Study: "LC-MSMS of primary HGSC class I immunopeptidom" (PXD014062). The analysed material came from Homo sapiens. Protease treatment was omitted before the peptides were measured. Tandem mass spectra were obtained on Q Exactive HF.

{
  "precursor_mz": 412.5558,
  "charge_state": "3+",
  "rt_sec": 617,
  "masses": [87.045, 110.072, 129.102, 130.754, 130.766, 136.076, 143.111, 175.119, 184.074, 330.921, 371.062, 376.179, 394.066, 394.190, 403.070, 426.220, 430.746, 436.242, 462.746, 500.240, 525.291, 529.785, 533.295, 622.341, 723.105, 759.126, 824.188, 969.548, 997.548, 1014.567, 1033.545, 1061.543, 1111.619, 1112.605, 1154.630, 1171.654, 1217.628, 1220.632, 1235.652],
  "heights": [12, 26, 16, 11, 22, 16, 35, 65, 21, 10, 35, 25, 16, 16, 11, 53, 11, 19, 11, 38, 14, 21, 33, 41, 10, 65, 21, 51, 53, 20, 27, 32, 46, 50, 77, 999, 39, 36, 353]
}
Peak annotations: y1 175.119, y4 426.220, y5 525.291, y6 622.341, b9 2+ 462.746, b10 1061.543, b4-NH3 500.240, b10-CH4SO 997.548, a10 1033.545, parent 1235.652, immonium H 110.072
Ranked matches:
  RRM(+15.99)GPPVGGHR 90%
Modifications: oxidation on M3
Elemental formula: C50H86N22O13S
Monoisotopic mass: 1234.6465 Da
Share of listed intensity explained: 29%
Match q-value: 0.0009
Organism: Homo sapiens